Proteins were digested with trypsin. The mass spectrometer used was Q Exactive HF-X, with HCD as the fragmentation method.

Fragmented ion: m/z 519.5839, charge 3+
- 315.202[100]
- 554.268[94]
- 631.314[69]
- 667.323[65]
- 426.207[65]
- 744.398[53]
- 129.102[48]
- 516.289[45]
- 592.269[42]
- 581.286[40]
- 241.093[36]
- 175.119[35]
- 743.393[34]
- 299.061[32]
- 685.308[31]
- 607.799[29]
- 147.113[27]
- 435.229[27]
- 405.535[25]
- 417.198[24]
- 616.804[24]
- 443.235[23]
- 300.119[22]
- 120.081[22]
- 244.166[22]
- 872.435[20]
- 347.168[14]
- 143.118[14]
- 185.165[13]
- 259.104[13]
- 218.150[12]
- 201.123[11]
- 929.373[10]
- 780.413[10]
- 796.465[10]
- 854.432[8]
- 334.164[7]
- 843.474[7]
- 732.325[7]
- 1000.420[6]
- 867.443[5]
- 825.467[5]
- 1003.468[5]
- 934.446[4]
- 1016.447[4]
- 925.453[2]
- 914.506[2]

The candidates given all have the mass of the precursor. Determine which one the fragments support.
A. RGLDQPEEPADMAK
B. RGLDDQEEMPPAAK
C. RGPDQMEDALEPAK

Option C. Count of matched b and y ions: 3 for A, 3 for B and 11 for C.

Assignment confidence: 99%
What each peak is:
| m/z | ion |
|---|---|
| 129.102 | y1-H2O |
| 147.113 | y1 |
| 201.123 | y2-NH3 |
| 218.150 | y2 |
| 315.202 | y3 |
| 426.207 | b4 |
| 554.268 | b5 |
| 685.308 | b6 |
| 743.393 | y7 |
| 854.432 | y8-H2O |
| 872.435 | y8 |
| 929.373 | b8 |
| 1000.420 | b9 |
| 1003.468 | y9 |